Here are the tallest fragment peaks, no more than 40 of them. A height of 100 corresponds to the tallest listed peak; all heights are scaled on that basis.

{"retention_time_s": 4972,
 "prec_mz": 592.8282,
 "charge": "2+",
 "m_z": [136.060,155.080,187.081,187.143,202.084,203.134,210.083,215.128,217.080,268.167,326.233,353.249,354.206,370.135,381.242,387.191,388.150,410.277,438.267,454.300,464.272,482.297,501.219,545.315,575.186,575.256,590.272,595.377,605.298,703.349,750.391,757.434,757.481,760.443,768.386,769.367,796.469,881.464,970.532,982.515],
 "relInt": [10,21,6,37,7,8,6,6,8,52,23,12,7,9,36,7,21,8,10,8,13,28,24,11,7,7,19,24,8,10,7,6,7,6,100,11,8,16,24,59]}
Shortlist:
1) TLPGLIGGSADLA (70%)
Fragment assignments:
| m/z | ion |
|---|---|
| 982.52 | b11 |
| 268.17 | int(LPG) |
| 187.14 | a2 |
| 482.30 | b5 |
| 970.53 | y11 |
| 595.38 | b6 |
| 590.27 | y7 |
| 438.27 | int(PGLIG) |
| 703.35 | y8 |
| 796.47 | b9 |
| 203.13 | y2 |
| 454.30 | a5 |

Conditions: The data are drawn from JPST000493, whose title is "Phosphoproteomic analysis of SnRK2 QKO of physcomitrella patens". Recorded for this sample: organism: Physcomitrella patens. The protease used was trypsin. Mass spectrometer: TripleTOF 5600.